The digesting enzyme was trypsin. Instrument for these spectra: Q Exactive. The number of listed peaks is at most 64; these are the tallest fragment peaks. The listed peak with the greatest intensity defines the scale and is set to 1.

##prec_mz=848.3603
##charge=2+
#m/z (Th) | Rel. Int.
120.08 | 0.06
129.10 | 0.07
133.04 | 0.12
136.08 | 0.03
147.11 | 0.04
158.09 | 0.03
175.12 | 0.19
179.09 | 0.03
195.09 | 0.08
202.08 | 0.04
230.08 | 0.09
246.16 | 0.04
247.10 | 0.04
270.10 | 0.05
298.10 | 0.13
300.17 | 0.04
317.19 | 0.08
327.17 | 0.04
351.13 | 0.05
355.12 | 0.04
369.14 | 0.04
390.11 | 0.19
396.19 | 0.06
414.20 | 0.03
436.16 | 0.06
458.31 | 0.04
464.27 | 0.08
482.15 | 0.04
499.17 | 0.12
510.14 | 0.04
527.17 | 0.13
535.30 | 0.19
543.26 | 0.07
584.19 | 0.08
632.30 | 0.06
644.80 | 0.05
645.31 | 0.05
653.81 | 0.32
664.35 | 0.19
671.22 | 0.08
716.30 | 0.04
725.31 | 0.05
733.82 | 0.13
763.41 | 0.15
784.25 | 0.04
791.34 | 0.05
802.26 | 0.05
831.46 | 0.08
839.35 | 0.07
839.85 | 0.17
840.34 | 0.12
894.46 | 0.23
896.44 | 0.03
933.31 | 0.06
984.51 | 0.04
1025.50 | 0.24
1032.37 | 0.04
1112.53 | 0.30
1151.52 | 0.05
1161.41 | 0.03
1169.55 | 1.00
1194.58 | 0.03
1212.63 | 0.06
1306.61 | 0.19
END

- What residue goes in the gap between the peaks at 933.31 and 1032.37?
  Observed 99.06, residue mass 99.07, matched to valine (V).

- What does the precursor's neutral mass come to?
  Neutral mass: 1694.706 Da; formula: (m/z − 1.00728) × 2.

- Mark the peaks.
  y(1) 175.12, y(2) 246.16, y(3) 317.19, y(4) 464.27, y(5) 535.30, y(6) 664.35, y(7) 763.41, y(8) 894.46, y(9) 1025.50, y(10) 1112.53, y(11) 1169.55, y(12) 1306.61, y(12)++ 653.81, y(13)++ 733.82, y(14)++ 791.34, b(2) 230.08, b(3) 390.11, b(4) 527.17, b(5) 584.19, b(6) 671.22, b(7) 802.26, b(8) 933.31, b(9) 1032.37, b(10) 1161.41, y(1)-NH3 158.09, y(3)-NH3 300.17, y(11)-H2O 1151.52, y(12)-H2O++ 644.80, y(13)-NH3++ 725.31, b(4)-NH3 510.14, b(7)-H2O 784.25, a(2) 202.08, a(4) 499.17, p-H2O++ 839.35, p-NH3++ 839.85, internal HG 195.09, internal C[+57.0215]H-CO 270.10, internal C[+57.0215]H 298.10, internal C[+57.0215]HG 355.12, imm F 120.08, imm C(cam) 133.04

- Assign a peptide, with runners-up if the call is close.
  NDC[+57.0215]HGSMMVEAFAAR
Assignment confidence: 99%
Alternative assignments: -

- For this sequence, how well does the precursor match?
  The expected m/z is 848.3554, making the error +5.7 ppm.